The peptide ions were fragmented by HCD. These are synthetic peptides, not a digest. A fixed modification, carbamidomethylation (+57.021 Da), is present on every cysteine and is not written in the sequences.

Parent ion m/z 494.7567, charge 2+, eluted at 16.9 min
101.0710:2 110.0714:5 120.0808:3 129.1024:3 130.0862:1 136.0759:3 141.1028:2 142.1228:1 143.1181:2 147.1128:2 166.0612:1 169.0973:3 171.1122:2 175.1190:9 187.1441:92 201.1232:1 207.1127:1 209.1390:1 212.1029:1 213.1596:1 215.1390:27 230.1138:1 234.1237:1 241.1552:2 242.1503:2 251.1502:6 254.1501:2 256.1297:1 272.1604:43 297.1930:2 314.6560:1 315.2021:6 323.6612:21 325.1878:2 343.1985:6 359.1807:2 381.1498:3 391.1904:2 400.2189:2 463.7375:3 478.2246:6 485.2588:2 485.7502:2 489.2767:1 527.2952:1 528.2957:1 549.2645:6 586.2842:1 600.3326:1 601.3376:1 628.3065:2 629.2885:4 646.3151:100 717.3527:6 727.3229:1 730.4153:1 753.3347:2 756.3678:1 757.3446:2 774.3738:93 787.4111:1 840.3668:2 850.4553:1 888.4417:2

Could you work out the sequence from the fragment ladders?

The neutral mass of the precursor (m/z 494.7567, 2+) is 987.499 Da.

Stepping through the y ions from the C-terminus, beginning from water plus a proton (19.018):
y1 175.1190: +156.1012 = R
y3 391.1904: +216.0714 = a gap that could be D + T, or E + S
y4 478.2246: +87.0342 = S
y5 549.2645: +71.0399 = A
y6 646.3151: +97.0506 = P
y7 717.3527: +71.0376 = A
y8 774.3738: +57.0211 = G
Last y ion to MH+: 214.13 = a gap that could be L/I + T

The b ions, taken from the N-terminus, build up from a proton (1.007):
b2 215.1390: +214.1317 = a gap that could be L/I + T
b3 272.1604: +57.0214 = G
b4 343.1985: +71.0381 = A

Sequence with mass gaps: [214.1317 Da]GAPAS[216.0714 Da]R.

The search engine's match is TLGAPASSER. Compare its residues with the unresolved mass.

214.1317: TL, 214.132 by calculation
216.0714: SE, 216.075 by calculation
Whole peptide: calculated 987.499 Da, measured 987.499.

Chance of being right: 99%
Labelled peaks:
ion	m/z
y1	175.1190
y3	391.1904
y4	478.2246
y5	549.2645
y6	646.3151
y6^2+	323.6612
y7	717.3527
y7^2+	359.1807
y8	774.3738
b2	215.1390
b3	272.1604
b4	343.1985
y6-H2O	628.3065
y6-NH3	629.2885
y6-H2O^2+	314.6560
y8-H2O	756.3678
y8-NH3	757.3446
b3-H2O	254.1501
b4-H2O	325.1878
a2	187.1441
a4	315.2021
precursor-H2O^2+	485.7502
internal-AP-CO	141.1028
internal-LG-CO	143.1181
internal-AP	169.0973
internal-LG	171.1122
internal-LGA	242.1503
internal-PAS	256.1297